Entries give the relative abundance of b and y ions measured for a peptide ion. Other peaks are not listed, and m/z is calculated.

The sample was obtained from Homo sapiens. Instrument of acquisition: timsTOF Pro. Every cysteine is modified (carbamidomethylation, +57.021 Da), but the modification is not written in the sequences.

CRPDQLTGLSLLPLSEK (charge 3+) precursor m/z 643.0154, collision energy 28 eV
436.208	40	b7^2+
464.719	60	b8^2+
564.777	25	b10^2+
573.324	48	y5
657.277	66	b5
686.408	11	y6
770.361	76	b6
799.492	100	y7
886.524	40	y8
928.431	11	b8
1041.515	11	b9
1056.630	14	y10
1128.547	52	b10
1157.678	59	y11

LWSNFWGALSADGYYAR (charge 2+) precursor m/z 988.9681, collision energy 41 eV
300.171	50	b2
387.203	47	b3
409.219	81	y3
501.246	26	b4
572.283	100	y4
629.304	11	y5
648.314	66	b5
744.331	10	y6
815.368	40	y7
834.393	31	b6
891.415	47	b7
902.400	10	y8
962.452	30	b8
1015.484	27	y9
1086.521	41	y10
1143.543	70	y11
1162.568	26	b10
1233.605	20	b11
1329.622	47	y12
1348.632	9	b12
1476.691	9	y13
1590.734	35	y14
1677.766	19	y15

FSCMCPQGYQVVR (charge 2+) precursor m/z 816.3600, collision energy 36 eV
274.187	13	y2
373.256	20	y3
395.138	37	b3
501.314	23	y4
526.179	37	b4
664.378	17	y5
686.209	50	b5
721.399	41	y6
783.262	5	b6
849.458	17	y7
911.321	11	b7
946.510	100	y8
968.342	5	b8
1106.541	28	y9
1131.406	16	b9
1237.582	12	y10
1259.464	19	b10
1358.533	24	b11
1397.612	10	y11
1457.601	15	b12

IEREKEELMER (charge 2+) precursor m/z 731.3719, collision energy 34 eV
399.235	87	b3
677.329	76	y5
785.415	93	b6
914.458	100	b7
934.466	93	y7
1287.625	20	b10